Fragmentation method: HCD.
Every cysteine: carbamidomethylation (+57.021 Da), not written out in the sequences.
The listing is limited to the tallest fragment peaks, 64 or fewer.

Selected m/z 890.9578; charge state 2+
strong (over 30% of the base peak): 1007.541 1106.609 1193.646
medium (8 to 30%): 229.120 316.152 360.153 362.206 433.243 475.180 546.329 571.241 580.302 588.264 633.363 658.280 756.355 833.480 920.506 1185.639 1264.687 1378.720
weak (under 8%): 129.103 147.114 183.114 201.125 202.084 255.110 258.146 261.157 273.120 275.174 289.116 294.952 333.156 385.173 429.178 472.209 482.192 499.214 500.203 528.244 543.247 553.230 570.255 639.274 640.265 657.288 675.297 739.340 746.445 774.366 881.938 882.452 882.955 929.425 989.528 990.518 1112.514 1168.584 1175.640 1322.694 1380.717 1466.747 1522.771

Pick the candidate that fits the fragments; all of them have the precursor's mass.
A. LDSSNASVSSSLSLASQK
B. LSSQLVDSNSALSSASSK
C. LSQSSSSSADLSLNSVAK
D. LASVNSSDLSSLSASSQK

Choice A, LDSSNASVSSSLSLASQK.

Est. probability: 99%
Annotation:
147.114 y1
275.174 y2
362.206 y3
433.243 y4
546.329 y5
633.363 y6
746.445 y7
833.480 y8
920.506 y9
1007.541 y10
1106.609 y11
1193.646 y12
1264.687 y13
1378.720 y14
229.120 b2
316.152 b3
588.264 b6
675.297 b7
774.366 b8
129.103 y1-H2O
258.146 y2-NH3
989.528 y10-H2O
990.518 y10-NH3
1175.640 y12-H2O
385.173 b4-H2O
499.214 b5-H2O
500.203 b5-NH3
570.255 b6-H2O
571.241 b6-NH3
657.288 b7-H2O
658.280 b7-NH3
756.355 b8-H2O
201.125 a2
881.938 precursor-H2O^2
882.452 precursor-NH3^2
202.084 int(SN)
255.110 int(SNA-H2O)
273.120 int(SNA)
289.116 int(SSN)
360.153 int(SSNA)
882.955 precursor-NH3^2+i